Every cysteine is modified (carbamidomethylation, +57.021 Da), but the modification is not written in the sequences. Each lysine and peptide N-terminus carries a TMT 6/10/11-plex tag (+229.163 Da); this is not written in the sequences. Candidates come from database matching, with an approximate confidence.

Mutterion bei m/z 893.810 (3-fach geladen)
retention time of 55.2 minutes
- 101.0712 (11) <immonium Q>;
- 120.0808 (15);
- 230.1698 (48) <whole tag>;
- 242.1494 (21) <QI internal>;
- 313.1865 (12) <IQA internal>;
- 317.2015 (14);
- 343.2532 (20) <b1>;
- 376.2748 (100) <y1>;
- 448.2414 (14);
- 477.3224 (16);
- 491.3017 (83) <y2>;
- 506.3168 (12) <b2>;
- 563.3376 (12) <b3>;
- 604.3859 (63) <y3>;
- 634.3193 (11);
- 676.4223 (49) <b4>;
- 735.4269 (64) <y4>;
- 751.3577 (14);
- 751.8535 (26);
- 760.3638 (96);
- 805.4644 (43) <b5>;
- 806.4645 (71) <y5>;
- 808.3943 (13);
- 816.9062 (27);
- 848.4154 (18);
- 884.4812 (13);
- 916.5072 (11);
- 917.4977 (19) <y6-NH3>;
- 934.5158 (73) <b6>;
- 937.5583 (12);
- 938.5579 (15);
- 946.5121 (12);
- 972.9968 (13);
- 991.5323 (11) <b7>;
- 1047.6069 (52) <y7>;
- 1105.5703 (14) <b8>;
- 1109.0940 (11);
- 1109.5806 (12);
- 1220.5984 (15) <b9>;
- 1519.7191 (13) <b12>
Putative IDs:
  IYGIEEGNDGNQIIQAMIDK (firm)
Cleavages seen: 16 of 19; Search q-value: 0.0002; Measured neutral mass: 2678.408 Da

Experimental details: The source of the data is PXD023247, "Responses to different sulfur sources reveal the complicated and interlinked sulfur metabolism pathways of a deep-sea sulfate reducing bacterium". Sample origin: Oceanidesulfovibrio marinus. Experimental condition: run type: fraction series; strain: CS1; material: cells. Digestion enzyme: trypsin. The measurements used Q Exactive Plus as the mass spectrometer and HCD for fragmentation.